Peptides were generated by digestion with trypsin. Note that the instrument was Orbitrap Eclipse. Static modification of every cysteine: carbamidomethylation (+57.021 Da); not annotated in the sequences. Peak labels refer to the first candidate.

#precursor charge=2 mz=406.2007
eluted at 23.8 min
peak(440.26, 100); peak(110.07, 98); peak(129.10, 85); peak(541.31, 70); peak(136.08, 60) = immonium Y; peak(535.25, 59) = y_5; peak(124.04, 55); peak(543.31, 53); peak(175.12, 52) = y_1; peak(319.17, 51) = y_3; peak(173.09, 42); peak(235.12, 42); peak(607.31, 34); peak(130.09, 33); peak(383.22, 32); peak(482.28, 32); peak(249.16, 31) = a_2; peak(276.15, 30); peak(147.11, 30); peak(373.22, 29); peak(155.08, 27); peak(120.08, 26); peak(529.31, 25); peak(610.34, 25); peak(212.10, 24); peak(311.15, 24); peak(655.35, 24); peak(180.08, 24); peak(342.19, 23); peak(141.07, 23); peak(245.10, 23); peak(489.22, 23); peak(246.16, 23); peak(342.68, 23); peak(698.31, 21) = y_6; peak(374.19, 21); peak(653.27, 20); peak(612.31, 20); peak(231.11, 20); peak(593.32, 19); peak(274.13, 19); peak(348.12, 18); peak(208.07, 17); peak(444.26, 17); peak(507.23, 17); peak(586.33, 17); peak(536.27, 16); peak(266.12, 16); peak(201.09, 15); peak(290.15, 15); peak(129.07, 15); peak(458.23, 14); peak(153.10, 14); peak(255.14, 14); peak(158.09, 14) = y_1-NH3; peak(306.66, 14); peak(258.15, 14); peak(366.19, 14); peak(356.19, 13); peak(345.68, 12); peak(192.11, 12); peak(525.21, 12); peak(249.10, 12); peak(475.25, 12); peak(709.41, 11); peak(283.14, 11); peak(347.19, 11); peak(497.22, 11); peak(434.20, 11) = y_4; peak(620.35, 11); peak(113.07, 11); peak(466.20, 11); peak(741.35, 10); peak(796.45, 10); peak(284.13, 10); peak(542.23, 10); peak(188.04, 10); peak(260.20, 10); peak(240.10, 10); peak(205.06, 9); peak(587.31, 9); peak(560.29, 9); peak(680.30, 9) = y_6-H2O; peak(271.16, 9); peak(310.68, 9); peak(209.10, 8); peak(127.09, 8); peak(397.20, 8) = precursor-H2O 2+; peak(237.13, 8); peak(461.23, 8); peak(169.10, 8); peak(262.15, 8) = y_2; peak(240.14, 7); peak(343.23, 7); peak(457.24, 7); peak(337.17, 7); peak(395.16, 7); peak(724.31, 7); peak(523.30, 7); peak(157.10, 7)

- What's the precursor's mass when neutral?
  Multiplying (m/z − 1.00728) by 2 gives a neutral mass of 810.387 Da.

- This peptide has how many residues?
  The peptide has 7 residues.

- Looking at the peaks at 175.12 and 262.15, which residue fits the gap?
  A gap of 87.03 fits serine (S), residue mass 87.03.

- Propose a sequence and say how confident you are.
  LYTDGSR (99%)
Further peaks fit a co-eluting peptide: HPGGASVQVHAR, charge 3, m/z 405.88; its peaks: 235.12 b_2, 246.16 y_2, 383.22 y_3, 482.28 y_4, 507.23 b_6, 610.34 y_5, 709.41 y_6, 796.45 y_7